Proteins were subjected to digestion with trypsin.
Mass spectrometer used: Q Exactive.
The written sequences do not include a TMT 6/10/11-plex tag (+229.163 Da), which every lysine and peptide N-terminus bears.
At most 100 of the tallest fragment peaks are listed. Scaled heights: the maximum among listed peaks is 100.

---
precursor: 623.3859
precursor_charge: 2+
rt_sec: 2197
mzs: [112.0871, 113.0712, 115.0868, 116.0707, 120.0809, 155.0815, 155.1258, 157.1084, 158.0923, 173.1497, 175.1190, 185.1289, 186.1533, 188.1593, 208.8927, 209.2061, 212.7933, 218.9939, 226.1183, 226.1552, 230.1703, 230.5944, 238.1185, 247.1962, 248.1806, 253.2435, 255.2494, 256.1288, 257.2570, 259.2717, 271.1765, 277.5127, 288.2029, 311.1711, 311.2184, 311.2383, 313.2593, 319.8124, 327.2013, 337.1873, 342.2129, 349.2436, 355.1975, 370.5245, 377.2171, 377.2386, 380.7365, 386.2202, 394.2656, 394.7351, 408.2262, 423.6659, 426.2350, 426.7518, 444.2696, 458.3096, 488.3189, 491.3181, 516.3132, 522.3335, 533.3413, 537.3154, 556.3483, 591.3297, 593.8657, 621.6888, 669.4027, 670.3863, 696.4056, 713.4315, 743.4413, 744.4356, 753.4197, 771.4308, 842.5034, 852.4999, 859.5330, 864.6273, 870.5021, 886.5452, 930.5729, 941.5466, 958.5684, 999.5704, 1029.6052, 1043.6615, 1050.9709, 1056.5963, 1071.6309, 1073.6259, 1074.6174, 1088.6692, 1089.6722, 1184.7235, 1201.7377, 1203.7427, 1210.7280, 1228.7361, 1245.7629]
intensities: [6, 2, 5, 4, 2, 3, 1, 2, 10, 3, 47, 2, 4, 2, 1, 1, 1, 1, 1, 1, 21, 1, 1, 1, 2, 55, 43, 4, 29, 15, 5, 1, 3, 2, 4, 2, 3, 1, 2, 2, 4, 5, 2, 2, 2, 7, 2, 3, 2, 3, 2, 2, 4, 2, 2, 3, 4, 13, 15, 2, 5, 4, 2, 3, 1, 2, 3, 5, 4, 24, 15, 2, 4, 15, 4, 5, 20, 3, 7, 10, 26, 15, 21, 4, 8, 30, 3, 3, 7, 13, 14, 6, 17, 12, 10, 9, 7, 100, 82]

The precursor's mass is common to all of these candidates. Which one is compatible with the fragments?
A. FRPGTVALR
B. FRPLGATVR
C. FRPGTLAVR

A, i.e. FRPGTVALR.

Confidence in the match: firm
Peaks accounted for:
ion	m/z
imm R-NH3	112.0871
imm F	120.0809
y1-H2O	157.1084
y1-NH3	158.0923
y1	175.1190
whole tag	230.1703
int. PGT-H2O	238.1185
int. PGT	256.1288
y2-NH3	271.1765
y2	288.2029
y3-NH3	342.2129
a1	349.2436
int. PGTV	355.1975
b1	377.2386
b5-NH3 2+	386.2202
b5 2+	394.7351
int. PGTVA	426.2350
b6 2+	444.2696
y4	458.3096
b2-NH3	516.3132
b2	533.3413
b4-H2O	669.4027
b4-NH3	670.3863
y7-NH3	696.4056
y7	713.4315
b5-NH3	771.4308
y8-NH3	852.4999
b6-NH3	870.5021
a7	930.5729
b7-NH3	941.5466
b7	958.5684
parent	1245.7629